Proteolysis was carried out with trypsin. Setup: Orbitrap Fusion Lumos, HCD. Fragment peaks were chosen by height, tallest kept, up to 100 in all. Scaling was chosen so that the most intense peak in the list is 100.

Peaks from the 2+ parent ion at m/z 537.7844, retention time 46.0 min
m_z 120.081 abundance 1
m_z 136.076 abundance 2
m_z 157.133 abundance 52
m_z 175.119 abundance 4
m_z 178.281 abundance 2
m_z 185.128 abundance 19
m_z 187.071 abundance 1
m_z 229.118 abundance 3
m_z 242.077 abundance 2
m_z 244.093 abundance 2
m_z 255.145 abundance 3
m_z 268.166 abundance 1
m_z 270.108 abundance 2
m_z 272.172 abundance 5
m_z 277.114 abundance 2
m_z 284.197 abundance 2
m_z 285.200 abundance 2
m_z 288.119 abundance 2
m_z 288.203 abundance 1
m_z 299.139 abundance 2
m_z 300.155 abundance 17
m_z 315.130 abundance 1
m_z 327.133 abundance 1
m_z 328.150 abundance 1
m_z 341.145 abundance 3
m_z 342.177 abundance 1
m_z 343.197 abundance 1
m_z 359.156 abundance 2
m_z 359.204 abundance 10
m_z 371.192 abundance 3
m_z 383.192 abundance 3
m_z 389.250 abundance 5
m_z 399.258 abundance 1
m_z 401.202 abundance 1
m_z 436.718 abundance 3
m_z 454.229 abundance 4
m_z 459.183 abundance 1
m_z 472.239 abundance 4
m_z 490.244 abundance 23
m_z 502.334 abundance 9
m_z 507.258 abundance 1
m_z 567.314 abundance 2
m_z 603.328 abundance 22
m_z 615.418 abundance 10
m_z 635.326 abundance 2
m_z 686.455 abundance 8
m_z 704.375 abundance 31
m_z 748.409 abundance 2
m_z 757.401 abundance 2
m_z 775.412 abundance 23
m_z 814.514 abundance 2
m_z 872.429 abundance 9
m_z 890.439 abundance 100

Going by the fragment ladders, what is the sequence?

Precursor record: m/z 537.7844 | charge 2+ | neutral mass 1073.554 Da.

Beginning at water plus a proton (19.018), read the y ions from the C-terminus:
y1 175.119: +156.101 = R
y2 272.172: +97.053 = P
y3 359.204: +87.032 = S
y4 490.244: +131.040 = M
y5 603.328: +113.084 = L/I
y6 704.375: +101.047 = T
y7 775.412: +71.037 = A
y8 890.439: +115.027 = D
Spacing between the final y ion and MH+: 184.12 = a gap (could be A + L/I, in either order)

Start at 1.007 (a proton) and follow the b series from the N-terminus:
b2 185.128: +184.121 = a gap (could be A + L/I, in either order)
b3 300.155: +115.027 = D
b4 371.192: +71.037 = A
b5 472.239: +101.047 = T

That gives [gap 184.121]DATLMSPR; these steps do not settle the rest. Any L could be I.

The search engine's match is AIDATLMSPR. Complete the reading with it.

Gap 184.121 -> AI (184.121)
Peptide mass: 1073.554 Da (calculated).

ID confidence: confident, 99%
Peak identities: 175.119 -> y1 | 272.172 -> y2 | 359.204 -> y3 | 490.244 -> y4 | 603.328 -> y5 | 704.375 -> y6 | 775.412 -> y7 | 890.439 -> y8 | 185.128 -> b2 | 300.155 -> b3 | 371.192 -> b4 | 472.239 -> b5 | 255.145 -> y2-NH3 | 342.177 -> y3-NH3 | 757.401 -> y7-H2O | 872.429 -> y8-H2O | 436.718 -> y8-H2O++ | 454.229 -> b5-H2O | 567.314 -> b6-H2O | 157.133 -> a2 | 343.197 -> a4 | 187.071 -> DA internal | 229.118 -> ID internal | 270.108 -> DAT-H2O internal | 288.119 -> DAT internal | 401.202 -> IDAT internal